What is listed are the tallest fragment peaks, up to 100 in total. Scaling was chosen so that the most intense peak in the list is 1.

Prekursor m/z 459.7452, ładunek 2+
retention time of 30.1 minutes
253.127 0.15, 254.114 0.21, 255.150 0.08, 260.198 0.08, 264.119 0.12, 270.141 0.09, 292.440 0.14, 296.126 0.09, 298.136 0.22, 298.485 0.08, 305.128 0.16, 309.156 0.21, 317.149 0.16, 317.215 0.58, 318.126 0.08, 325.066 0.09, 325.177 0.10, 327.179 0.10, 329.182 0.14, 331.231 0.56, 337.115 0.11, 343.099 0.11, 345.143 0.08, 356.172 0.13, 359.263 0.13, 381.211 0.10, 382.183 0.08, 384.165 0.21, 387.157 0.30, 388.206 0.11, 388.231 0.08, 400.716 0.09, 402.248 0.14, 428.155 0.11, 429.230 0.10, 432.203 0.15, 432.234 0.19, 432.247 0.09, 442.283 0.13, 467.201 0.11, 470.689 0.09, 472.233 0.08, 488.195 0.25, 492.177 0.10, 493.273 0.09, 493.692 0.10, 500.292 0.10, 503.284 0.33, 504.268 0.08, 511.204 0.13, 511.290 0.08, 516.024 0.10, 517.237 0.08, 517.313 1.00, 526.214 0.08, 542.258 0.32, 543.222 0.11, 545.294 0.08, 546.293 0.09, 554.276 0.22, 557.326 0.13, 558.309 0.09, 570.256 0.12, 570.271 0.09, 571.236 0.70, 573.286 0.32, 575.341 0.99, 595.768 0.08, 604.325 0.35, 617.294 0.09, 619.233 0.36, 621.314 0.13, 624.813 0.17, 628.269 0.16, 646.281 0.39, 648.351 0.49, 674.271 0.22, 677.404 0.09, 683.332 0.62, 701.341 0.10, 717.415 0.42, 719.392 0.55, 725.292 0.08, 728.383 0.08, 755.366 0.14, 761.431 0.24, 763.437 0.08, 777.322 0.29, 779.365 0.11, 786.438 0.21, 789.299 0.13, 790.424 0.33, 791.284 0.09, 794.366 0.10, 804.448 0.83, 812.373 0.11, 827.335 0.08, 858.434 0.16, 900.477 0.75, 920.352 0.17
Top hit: QAAMWLAK
How sure: 99%
Modifications: none; Formula: C42H67N11O10S; Error: -3.8 ppm; Intensity explained: 24%; Bond coverage: 6 of 7; Protein's organism: Caulobacter vibrioides; Measured neutral mass: 917.476 Da
Explained peaks: 331.23 y3; 517.31 y4; 648.35 y5; 719.39 y6; 790.42 y7; 701.34 b6; 253.13 b3-H2O; 254.11 b3-NH3; 384.17 b4-H2O; 571.24 b5-NH3; 683.33 b6-H2O

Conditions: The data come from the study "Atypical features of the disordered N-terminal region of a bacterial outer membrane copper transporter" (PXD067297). Species: Caulobacter vibrioides NA1000. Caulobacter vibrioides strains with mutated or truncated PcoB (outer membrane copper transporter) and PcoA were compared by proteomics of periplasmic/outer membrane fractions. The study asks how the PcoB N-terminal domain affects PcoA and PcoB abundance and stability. Experimental condition: strain: NA1000; medium: PYE. Protease: trypsin. Source instrument: timsTOF Pro.